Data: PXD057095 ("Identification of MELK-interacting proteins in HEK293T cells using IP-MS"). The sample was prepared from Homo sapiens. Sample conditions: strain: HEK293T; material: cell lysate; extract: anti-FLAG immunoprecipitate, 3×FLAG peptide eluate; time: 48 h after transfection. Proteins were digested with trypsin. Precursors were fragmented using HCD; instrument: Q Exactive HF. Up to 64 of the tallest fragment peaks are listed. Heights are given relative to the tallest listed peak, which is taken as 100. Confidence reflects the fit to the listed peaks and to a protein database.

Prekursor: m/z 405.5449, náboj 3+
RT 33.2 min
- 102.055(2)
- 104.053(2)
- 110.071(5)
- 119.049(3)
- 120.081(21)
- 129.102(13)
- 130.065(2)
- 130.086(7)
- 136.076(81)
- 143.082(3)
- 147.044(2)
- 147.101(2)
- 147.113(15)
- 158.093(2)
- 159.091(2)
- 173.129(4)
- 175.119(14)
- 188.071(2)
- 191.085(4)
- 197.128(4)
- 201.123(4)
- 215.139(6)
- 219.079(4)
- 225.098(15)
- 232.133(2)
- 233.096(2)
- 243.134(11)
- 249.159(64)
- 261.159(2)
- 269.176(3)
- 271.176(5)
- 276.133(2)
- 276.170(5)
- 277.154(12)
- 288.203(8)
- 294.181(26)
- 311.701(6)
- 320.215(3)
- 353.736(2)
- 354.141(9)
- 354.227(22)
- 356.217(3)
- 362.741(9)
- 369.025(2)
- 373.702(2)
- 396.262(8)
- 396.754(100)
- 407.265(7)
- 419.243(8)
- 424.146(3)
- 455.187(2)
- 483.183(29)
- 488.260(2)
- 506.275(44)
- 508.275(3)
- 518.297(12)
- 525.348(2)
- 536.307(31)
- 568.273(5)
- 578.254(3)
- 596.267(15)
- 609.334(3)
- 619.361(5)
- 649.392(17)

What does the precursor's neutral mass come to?
By the relation M = (m/z − 1.00728) × 3, M is 1213.613 Da.

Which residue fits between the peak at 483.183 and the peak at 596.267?
The interval measures 113.084 and matches leucine or isoleucine (L/I), residue mass 113.084.

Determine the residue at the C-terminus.
R (arginine).

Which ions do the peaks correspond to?
175.119 is y1 +R | 288.203 is y2 +L | 419.243 is y3 +M | 506.275 is y4 +S | 619.361 is y5 +I | 225.098 is b2 +SH | 354.141 is b3 +E | 483.183 is b4 +E | 596.267 is b5 +I | 158.093 is y1-NH3 | 271.176 is y2-NH3 | 488.260 is y4-H2O | 578.254 is b5-H2O | 455.187 is a4 | 568.273 is a5 | 356.217 is internal EII | 102.055 is immonium E | 104.053 is immonium M | 110.071 is immonium H

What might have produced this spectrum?
1. SHEEIISMLR (near certain, 99%)

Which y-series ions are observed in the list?
y1, y2, y3, y4 and y5.

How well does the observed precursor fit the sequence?
m/z calculated: 405.5448. Resulting error: +0.3 ppm.

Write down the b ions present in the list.
b2, b3, b4 and b5.